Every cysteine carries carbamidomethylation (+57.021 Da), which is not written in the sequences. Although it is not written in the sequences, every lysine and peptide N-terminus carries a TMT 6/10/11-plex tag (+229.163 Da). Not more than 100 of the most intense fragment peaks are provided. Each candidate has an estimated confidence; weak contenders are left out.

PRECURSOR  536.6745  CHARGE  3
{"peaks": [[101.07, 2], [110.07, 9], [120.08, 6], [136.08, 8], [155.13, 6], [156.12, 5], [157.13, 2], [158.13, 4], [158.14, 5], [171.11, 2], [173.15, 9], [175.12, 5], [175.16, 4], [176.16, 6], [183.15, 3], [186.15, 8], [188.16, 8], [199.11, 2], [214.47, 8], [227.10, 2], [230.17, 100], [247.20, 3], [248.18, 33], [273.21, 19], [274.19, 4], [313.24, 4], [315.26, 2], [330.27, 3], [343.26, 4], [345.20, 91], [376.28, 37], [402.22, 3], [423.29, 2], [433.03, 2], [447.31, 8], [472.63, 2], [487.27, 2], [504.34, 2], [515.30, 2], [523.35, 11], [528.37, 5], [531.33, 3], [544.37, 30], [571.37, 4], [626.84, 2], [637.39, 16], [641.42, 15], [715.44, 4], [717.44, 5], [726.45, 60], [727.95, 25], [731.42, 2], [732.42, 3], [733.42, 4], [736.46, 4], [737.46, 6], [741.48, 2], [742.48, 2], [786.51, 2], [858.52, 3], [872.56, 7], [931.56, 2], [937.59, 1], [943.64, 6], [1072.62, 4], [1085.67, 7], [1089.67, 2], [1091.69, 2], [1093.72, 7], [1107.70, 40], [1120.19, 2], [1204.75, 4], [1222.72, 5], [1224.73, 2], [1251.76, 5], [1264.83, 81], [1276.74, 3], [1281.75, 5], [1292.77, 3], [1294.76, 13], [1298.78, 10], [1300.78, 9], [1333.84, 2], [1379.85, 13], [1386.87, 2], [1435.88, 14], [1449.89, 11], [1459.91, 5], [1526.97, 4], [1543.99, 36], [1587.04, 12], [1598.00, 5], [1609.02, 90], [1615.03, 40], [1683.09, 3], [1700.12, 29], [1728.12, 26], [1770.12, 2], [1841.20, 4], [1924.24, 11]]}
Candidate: N[Deamidated]GIKVNFK - 99%
Modified residues: deamidation on N1
Chemical formula: C66[13C]12H129N14[15N]3O18
Monoisotopic mass: 1607.0015 Da
Explained intensity: 25%
Bonds covered: 7 of 7
Taxon: Aequorea victoria
Measured neutral mass: 1607.002 Da
Order not fixed by the main ion series: none
Peak annotations:
376.28 → y1
523.35 → y2
637.39 → y3
736.46 → y4
1093.72 → y5
345.20 → b1
402.22 → b2
515.30 → b3
872.56 → b4
1085.67 → b6
120.08 → imm. F
230.17 → cleaved tag

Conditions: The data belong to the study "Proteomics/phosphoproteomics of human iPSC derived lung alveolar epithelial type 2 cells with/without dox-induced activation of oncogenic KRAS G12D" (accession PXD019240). Sample: Homo sapiens. Sample conditions: strain: iPSC line with NKX2-1 GFP and SFTPC tdTomato reporters; material: iPSC-derived alveolar epithelial type 2 cells; genotype: doxycycline-inducible KRAS G12D in AAVS1; extract: whole proteome; tmt mix: doxycycline vs vehicle. The proteins were cleaved with trypsin. MS instrument: Q Exactive HF-X. These are deconvoluted peaks, so an ion of higher charge, the precursor included, can appear at its 1+ m/z.